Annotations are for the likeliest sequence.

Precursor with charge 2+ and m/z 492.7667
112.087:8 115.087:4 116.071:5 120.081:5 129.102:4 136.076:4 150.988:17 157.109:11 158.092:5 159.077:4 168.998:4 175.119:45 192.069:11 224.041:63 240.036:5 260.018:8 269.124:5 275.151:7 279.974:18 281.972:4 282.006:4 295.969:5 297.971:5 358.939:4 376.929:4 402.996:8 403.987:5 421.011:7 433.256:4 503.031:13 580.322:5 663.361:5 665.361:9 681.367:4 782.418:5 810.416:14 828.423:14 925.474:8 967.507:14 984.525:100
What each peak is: 175.119 [y1+] | 665.361 [y5+] | 828.423 [y6+] | 433.256 [b3+] | 580.322 [b4+] | 681.367 [b5+] | 810.416 [b6+] | 157.109 [y1-H2O+] | 158.092 [y1-NH3+] | 663.361 [b5-H2O+] | 782.418 [a6+] | 984.525 [p+] | 112.087 [R-NH3 immonium] | 120.081 [F immonium] | 136.076 [Y immonium]
Top hit: RYIFTER, firm, 99%
Elemental formula: C45H69N13O12
Monoisotopic mass: 983.5189 Da
Bonds covered: 6 of 6
From protein: Small ribosomal subunit protein uS2 (rpsB, P21464)
Observed mass: 983.519 Da
Residues whose order the peaks leave open: none

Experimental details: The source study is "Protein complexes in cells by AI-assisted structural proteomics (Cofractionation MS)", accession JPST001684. The sample was sourced from Bacillus subtilis subsp. subtilis str. 168. Sample details: strain: 168. The proteins were cleaved with trypsin. MS/MS acquired on Q Exactive.